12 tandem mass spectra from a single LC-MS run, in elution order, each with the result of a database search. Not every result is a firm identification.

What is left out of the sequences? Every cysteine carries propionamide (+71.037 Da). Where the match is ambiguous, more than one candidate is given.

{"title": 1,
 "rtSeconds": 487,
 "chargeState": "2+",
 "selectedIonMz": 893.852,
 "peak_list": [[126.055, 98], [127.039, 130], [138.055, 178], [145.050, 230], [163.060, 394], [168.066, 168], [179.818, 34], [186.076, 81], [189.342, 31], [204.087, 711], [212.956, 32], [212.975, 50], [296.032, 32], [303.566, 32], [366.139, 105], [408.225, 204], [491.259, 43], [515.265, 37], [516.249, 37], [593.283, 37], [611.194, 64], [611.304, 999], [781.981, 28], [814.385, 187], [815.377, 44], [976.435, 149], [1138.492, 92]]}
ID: no peptide assigned
Neutral mass: 1785.689 Da

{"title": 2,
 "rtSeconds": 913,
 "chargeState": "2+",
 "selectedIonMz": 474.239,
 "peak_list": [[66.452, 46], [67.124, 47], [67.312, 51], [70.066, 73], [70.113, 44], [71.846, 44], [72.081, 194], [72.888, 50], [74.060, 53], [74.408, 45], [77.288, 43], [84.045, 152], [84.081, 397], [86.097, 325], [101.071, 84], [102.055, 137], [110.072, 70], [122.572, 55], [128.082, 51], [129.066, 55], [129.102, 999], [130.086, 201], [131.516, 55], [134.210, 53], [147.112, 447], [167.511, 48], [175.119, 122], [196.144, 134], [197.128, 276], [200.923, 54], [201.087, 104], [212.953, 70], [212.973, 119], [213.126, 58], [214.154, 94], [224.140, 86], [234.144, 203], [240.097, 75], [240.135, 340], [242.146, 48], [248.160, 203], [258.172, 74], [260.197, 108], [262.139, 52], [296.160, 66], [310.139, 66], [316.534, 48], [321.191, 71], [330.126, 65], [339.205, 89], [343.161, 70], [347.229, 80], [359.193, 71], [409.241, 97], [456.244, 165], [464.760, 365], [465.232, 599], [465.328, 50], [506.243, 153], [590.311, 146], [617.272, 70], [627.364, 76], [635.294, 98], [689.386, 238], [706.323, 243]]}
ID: QLAEEETK
Confidence: 85%
Also possible: anything else (confidence 15%)
Matched intensity: 51%
Organism: Bos taurus
Neutral mass: 946.463 Da
Order not shown by the fragments: Q1-L2
Peaks accounted for:
mz,ion
147.112,y1
248.160,y2
506.243,y4
635.294,y5
706.323,y6
242.146,b2
129.102,y1-H2O
130.086,y1-NH3
359.193,y3-H2O
617.272,y5-H2O
224.140,b2-H2O
296.160,b3-NH3
101.071,a1
214.154,a2
465.232,precursor-H2O++
330.126,int AEE
74.060,imm. T
84.045,imm. E-H2O
84.081,imm. K-NH3
86.097,imm. L/I
102.055,imm. E

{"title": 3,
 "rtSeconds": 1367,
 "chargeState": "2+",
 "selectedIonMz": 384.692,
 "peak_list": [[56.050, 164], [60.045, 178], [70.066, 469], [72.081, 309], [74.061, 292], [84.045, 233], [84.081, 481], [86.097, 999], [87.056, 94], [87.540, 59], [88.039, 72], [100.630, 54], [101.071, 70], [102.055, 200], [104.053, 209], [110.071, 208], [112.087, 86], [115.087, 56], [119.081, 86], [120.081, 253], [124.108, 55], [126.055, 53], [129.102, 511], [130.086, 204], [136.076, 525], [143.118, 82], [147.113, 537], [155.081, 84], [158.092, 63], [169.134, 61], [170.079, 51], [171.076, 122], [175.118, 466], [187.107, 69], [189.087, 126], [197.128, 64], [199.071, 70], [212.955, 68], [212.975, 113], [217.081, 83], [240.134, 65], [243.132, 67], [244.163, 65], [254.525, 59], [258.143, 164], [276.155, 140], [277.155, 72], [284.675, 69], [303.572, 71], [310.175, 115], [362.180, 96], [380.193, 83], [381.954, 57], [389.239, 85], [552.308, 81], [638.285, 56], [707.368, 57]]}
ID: no confident match
Neutral mass: 767.369 Da

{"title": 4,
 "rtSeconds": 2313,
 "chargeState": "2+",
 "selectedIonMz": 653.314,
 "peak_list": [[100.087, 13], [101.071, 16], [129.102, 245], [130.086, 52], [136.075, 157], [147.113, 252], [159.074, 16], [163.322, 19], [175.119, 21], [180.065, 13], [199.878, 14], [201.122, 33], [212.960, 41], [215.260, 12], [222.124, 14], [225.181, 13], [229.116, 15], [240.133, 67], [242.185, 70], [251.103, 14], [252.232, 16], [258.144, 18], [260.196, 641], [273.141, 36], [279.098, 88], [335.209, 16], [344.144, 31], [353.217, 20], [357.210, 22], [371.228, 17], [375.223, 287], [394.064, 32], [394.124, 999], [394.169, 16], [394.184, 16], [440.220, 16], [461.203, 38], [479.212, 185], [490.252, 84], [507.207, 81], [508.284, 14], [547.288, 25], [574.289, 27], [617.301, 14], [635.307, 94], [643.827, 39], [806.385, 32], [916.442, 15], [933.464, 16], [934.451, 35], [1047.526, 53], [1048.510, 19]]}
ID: no peptide assigned
Neutral mass: 1304.613 Da

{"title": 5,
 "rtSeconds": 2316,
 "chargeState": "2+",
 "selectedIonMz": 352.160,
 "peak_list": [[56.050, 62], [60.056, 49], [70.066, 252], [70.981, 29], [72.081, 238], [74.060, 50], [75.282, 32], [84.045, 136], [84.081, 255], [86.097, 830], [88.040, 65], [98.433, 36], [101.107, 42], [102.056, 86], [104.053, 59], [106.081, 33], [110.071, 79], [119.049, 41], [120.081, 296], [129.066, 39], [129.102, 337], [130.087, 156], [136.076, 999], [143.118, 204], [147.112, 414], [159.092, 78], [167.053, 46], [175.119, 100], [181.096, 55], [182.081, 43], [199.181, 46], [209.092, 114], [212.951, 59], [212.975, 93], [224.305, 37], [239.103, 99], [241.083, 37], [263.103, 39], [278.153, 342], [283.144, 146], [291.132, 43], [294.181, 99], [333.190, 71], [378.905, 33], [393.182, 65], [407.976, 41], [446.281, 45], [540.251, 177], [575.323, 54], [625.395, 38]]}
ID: unknown
Neutral mass: 702.305 Da

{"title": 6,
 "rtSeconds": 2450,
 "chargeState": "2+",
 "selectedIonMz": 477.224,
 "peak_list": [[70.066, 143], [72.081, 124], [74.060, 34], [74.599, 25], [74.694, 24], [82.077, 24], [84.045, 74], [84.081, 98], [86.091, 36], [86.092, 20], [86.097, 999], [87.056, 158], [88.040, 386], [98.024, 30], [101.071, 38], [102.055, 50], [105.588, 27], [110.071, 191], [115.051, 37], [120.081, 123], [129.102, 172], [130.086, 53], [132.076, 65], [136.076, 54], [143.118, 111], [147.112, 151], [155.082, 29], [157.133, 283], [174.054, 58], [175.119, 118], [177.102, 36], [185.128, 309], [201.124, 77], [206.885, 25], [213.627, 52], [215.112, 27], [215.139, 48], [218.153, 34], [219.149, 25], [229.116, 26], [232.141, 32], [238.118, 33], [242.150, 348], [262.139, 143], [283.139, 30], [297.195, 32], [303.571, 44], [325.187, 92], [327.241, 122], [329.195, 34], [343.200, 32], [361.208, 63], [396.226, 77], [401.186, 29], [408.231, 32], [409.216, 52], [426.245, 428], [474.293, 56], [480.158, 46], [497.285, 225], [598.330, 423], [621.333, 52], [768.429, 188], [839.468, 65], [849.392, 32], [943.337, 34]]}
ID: SSCMIDVK
Confidence: 40%
Also possible: anything else (confidence 60%)
Neutral mass: 952.433 Da
Peaks accounted for:
mz,ion
147.112,y1
361.208,y3
474.293,y4
480.158,b4
129.102,y1-H2O
130.086,y1-NH3
343.200,y3-H2O
849.392,y7-NH3
72.081,imm. V
84.081,imm. K-NH3
86.097,imm. L/I
88.040,imm. D

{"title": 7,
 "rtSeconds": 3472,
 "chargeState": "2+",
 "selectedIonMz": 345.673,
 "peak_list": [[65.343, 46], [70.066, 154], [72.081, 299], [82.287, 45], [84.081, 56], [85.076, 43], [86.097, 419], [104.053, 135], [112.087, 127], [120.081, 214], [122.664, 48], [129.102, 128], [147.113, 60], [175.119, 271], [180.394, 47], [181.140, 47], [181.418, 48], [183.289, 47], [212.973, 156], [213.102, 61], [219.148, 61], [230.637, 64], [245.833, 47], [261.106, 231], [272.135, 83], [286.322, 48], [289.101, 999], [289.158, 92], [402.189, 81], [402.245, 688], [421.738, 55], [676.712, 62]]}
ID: unknown
Neutral mass: 689.331 Da

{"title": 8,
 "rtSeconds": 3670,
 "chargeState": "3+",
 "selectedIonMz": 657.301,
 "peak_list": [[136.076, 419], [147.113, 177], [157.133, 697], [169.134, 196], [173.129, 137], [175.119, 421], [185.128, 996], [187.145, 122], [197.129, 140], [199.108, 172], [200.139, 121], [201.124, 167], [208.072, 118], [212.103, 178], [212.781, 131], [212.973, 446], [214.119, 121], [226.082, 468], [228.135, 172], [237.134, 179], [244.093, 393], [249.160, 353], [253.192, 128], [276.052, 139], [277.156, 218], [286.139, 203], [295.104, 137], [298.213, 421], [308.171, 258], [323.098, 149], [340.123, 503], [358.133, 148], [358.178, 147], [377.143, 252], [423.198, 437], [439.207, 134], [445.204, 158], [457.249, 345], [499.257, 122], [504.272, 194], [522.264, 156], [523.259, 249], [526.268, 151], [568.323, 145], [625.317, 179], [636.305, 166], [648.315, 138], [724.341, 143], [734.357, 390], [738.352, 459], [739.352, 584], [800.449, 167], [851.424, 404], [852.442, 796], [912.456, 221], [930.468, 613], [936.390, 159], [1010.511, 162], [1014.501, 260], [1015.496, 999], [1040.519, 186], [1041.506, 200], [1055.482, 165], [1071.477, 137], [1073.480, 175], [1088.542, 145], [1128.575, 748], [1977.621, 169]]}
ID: unknown
Neutral mass: 1968.881 Da

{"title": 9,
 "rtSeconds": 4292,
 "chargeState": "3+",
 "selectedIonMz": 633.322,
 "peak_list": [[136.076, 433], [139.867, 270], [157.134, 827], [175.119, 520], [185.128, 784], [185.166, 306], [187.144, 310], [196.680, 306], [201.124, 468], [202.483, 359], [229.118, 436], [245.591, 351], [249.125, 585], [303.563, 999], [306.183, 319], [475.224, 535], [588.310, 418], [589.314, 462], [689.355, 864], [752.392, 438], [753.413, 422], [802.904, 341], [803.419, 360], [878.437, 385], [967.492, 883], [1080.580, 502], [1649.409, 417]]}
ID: no reliable match
Neutral mass: 1896.944 Da

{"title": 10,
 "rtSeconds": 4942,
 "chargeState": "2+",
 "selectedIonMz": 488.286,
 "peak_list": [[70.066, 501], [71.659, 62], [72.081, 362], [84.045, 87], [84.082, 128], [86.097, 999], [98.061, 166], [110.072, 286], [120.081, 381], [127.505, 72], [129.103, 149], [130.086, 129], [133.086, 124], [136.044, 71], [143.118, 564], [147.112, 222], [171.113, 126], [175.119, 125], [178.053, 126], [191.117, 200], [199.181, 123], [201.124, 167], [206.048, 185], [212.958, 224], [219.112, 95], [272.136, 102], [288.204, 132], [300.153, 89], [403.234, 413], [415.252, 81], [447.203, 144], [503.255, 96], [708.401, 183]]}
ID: not identified
Neutral mass: 974.557 Da

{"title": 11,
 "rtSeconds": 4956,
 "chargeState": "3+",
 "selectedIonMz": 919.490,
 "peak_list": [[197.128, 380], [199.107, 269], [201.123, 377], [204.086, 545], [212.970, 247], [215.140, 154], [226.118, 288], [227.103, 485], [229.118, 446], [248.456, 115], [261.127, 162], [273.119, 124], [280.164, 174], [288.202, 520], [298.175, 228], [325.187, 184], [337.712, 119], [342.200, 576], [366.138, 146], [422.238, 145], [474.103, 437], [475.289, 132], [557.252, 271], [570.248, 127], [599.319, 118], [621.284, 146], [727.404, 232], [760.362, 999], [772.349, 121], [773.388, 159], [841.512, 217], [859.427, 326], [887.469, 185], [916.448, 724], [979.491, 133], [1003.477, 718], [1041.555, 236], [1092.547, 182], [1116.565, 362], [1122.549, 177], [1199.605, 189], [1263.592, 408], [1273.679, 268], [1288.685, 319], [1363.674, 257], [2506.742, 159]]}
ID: unidentified
Neutral mass: 2755.448 Da

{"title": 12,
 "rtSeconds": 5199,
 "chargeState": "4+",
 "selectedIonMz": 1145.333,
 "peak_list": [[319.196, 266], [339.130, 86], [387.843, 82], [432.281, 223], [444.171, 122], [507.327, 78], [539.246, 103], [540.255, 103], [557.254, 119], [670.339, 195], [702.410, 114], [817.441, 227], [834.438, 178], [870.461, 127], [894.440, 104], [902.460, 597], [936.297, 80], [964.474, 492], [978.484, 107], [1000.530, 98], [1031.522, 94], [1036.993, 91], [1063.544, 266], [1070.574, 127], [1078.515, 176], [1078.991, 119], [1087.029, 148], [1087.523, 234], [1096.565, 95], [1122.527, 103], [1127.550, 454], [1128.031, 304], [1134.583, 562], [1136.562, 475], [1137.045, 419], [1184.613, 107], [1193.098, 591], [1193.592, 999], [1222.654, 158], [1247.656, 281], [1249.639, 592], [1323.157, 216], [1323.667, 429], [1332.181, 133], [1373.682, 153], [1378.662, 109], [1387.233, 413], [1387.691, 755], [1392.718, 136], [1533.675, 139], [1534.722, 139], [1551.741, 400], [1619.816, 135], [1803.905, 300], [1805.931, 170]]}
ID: unidentified
Neutral mass: 4577.303 Da

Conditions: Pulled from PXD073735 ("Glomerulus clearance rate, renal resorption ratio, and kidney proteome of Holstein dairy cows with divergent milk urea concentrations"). Sampled organism(s): Bos taurus. Sample details: strain: German Holstein; material: kidney cortex and medulla; medium: total mixed ration, 15% crude protein. Proteins were cut into peptides with trypsin. The data come from Q Exactive HF.